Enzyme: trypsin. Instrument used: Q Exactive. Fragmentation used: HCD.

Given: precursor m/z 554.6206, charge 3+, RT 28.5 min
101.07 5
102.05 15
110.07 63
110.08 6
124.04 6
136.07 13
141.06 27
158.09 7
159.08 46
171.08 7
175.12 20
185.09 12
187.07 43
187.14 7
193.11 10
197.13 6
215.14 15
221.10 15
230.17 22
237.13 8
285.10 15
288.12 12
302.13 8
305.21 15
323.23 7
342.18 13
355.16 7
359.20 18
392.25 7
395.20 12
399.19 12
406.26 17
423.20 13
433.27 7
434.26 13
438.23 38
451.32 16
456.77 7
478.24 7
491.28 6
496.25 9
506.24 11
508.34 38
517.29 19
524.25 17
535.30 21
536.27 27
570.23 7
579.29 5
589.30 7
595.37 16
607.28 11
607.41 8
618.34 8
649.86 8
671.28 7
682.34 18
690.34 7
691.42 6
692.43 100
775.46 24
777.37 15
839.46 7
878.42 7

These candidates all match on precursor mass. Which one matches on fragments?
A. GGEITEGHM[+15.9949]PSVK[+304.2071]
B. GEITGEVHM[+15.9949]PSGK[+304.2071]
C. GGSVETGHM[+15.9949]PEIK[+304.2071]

Option: B; peptide: GEITGEVHM[+15.9949]PSGK[+304.2071]. Matching the b and y ions to the spectrum gives 1 for A, 6 for B and 1 for C.

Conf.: very strong, 99%
Fragment matches:
- immonium E, 102.05
- immonium H, 110.07
- a2, 159.08
- b2, 187.07
- internal TGE, 288.12
- cleaved tag, 305.21
- internal GEVH, 423.20
- y1, 451.32
- y2, 508.34
- y3, 595.37
- y4, 692.43
- y5-CH4SO, 775.46
- y5, 839.46